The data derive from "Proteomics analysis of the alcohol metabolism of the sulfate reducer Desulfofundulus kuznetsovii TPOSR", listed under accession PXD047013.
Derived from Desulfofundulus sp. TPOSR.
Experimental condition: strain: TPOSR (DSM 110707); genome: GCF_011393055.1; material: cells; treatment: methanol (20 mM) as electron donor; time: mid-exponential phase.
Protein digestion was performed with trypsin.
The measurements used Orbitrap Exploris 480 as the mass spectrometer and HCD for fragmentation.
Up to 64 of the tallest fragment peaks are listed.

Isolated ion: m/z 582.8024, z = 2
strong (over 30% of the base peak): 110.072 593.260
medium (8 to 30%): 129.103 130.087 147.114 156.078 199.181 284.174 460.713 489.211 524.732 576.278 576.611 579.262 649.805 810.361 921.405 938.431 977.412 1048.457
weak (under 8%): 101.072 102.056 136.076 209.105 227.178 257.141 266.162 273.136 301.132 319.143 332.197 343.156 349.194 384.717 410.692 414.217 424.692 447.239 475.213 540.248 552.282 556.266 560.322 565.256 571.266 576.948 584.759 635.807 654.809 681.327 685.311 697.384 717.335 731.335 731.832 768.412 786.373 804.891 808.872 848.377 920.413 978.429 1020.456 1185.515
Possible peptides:
1. IIQEEGYQGK: 99%
Calculated mass: 1163.5823 Da; Precursor mass error: +6.9 ppm; Protein: N-methylhydantoinase A/oxoprolinase/acetone carboxylase, beta subunit (SAMN02745219_00450, A0A1M6BMS4); Measured neutral mass: 1163.590 Da
Assigned peaks: 101.072 immonium Q | 102.056 immonium E | 129.103 y_1-H2O | 130.087 y_1-NH3 | 136.076 immonium Y | 147.114 y_1 | 199.181 a_2 | 227.178 b_2 | 332.197 y_3 | 460.713 y_8-H2O++ | 552.282 y_5 | 681.327 y_6 | 810.361 y_7 | 920.413 y_8-H2O | 921.405 y_8-NH3 | 938.431 y_8